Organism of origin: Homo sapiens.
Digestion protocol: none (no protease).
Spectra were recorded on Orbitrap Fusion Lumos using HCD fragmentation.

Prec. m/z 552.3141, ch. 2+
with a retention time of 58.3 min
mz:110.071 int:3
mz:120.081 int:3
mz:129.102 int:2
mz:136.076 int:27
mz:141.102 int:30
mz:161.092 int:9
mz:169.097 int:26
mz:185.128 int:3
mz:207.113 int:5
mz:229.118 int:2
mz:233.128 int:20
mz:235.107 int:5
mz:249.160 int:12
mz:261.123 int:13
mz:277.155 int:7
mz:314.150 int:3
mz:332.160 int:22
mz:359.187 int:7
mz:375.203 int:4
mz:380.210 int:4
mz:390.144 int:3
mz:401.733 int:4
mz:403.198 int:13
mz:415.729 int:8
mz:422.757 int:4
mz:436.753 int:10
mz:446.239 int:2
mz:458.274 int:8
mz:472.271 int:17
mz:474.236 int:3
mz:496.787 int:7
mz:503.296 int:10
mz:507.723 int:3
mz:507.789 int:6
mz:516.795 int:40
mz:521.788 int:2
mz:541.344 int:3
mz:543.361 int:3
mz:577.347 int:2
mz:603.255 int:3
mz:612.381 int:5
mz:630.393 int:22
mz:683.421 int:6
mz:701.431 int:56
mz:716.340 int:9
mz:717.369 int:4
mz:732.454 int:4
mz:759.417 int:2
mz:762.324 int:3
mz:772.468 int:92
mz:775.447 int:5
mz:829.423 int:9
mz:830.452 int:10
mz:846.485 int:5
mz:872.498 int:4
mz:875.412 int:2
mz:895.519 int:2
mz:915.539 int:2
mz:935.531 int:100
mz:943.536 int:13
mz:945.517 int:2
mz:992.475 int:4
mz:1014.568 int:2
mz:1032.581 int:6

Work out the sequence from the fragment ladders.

The precursor at m/z 552.3141 with charge 2+ has a neutral mass of 1102.614 Da.

y-ion series, C-terminus onward, starting at 19.018 (water plus a proton):
y2 161.092: +142.074 = possibly A + A
y 543.361: +382.269 = unidentified residues
y 630.393: +87.032 = S
y 701.431: +71.038 = A
y 772.468: +71.037 = A
y 935.531: +163.063 = Y
y 1032.581: +97.050 = P
End of the y ladder to MH+: 71.04 = A

The b-ion series, read from the N-terminus, with a start of 1.007 (one proton):
b2 169.097: +168.090 = possibly A + P (order not shown)
b3 332.160: +163.063 = Y
b4 403.198: +71.038 = A
b5 474.236: +71.038 = A
b7 717.369: +243.133 = possibly D + K, or R + S (order not shown)
b8 830.452: +113.083 = L/I
b9 943.536: +113.084 = L/I
b10 1014.568: +71.032 = A
From the last b ion to the whole peptide (MH+ - H2O): 71.04 = A

The complement of y 543.361 lies 156.10 from b 717.369: R

The matched sequence, APYAASRLLAA, has a theoretical mass of 1102.613 Da. These steps cannot tell L from I.

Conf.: very strong
What each peak is: 935.53 is y9+, 772.47 is y8+, 701.43 is y7+, 516.80 is y10++, 141.10 is a2+, 136.08 is imm. Y, 169.10 is b2+, 332.16 is b3+, 630.39 is y6+, 233.13 is int. PY-CO, 472.27 is b9++, 403.20 is b4+, 943.54 is b9+, 261.12 is int. PY, 830.45 is b8+, 161.09 is y2+, 415.73 is b8++, 359.19 is b7++, 683.42 is y7-H2O+, 507.79 is b10++, 1032.58 is y10+, 235.11 is int. YA, 207.11 is int. YA-CO, 612.38 is y6-H2O+, 375.20 is a4+, 717.37 is b7+, 185.13 is int. LA, 543.36 is y5+, 474.24 is b5+, 314.15 is b3-H2O+, 446.24 is a5+, 915.54 is a9+, 1014.57 is b10+
Likely also present: IYIINVHSM(ox) [z=2] - 277.16 is b2+, 390.14 is y3+, 603.26 is y5+, 716.34 is y6+, 829.42 is y7+